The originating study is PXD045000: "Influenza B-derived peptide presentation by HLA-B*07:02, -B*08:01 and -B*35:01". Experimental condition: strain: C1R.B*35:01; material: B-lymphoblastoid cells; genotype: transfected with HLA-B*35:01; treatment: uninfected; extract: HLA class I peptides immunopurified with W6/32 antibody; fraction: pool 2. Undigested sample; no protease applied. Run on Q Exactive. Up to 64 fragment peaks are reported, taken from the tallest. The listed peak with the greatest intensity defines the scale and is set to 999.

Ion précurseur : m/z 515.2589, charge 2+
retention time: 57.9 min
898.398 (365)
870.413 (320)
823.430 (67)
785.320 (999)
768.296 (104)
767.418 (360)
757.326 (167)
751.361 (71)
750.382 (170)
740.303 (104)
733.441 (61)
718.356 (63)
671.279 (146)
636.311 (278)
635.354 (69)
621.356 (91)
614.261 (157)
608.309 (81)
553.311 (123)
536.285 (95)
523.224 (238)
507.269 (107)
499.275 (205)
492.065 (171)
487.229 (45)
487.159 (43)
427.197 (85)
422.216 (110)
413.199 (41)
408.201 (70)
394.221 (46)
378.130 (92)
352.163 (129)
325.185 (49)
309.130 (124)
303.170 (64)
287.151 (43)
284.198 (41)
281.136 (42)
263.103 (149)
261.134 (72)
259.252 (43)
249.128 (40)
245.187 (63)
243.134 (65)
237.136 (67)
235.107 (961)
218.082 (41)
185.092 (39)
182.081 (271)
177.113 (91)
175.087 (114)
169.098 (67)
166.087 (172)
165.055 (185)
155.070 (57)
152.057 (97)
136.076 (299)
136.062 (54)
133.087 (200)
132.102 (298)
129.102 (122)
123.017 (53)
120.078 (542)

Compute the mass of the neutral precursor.
(m/z − 1.00728) × 2 = 1028.503 Da.

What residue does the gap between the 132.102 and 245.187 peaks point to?
The separation is 113.085, consistent with leucine or isoleucine (L/I) at residue mass 113.084.

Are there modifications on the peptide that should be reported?
No.

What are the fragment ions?
132.102 y_1, 235.107 a_2, 237.136 internal VH, 245.187 y_2, 263.103 b_2, 309.130 internal HGN, 352.163 internal DVH, 378.130 b_3, 408.201 internal VHGN, 422.216 internal HGNL, 536.285 y_5-NH3, 553.311 y_5, 614.261 b_5, 635.354 y_6-NH3, 671.279 b_6, 750.382 y_7-NH3, 757.326 a_7, 767.418 y_7, 768.296 b_7-NH3, 785.320 b_7, 870.413 a_8, 898.398 b_8

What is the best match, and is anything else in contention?
DFDVHGNLL
Chance of being right: 99%